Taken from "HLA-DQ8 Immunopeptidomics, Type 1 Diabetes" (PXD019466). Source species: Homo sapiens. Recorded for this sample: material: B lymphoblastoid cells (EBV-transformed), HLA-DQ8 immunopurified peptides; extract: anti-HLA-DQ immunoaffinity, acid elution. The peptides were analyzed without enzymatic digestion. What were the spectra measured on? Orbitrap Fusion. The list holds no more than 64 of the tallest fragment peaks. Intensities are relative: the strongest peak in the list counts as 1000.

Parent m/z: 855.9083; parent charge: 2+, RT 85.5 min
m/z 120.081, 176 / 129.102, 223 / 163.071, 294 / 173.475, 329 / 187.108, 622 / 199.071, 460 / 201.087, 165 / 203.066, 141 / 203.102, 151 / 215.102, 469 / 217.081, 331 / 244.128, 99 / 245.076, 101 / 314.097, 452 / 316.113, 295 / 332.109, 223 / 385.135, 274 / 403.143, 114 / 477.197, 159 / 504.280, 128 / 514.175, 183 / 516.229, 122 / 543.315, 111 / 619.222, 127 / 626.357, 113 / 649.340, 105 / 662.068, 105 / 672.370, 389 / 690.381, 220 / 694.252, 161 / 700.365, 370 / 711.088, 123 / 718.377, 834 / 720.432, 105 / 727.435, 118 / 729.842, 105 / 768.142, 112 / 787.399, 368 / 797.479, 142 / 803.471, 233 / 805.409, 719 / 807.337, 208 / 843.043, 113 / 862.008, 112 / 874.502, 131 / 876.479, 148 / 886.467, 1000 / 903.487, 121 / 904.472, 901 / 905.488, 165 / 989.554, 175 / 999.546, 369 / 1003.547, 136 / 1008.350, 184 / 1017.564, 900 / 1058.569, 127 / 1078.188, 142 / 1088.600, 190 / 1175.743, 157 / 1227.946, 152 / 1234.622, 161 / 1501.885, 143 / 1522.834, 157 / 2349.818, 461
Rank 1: DVFDKLSVIAEDSESG (0.99)
Modifications: none
Theoretical neutral mass: 1709.7996 Da
Mass error: +1.4 ppm
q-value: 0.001
Protein: Interleukin-10 receptor subunit beta (IL10RB, Q08334)
Species: Homo sapiens
Order not shown by the fragments: D1-V2, F3-D4, K5-L6, E11-E14, S15-G16
Peak identities: 120.08 (immonium F) | 163.07 (y2) | 187.11 (a2) | 199.07 (int. SE-H2O) | 201.09 (int. AE) | 203.07 (int. DS) | 215.10 (b2) | 217.08 (int. SE) | 244.13 (int. DK) | 245.08 (int. ED) | 314.10 (int. EDS-H2O) | 316.11 (int. AED) | 332.11 (int. EDS) | 403.14 (int. AEDS) | 477.20 (b4) | 504.28 (int. FDKL) | 690.38 (a6) | 694.25 (y7) | 700.37 (b6-H2O) | 718.38 (b6) | 787.40 (b7-H2O) | 805.41 (b7) | 807.34 (y8) | 876.48 (a8) | 886.47 (b8-H2O) | 904.47 (b8) | 999.55 (b9-H2O) | 1017.56 (b9) | 1088.60 (b10) | 1234.62 (y12)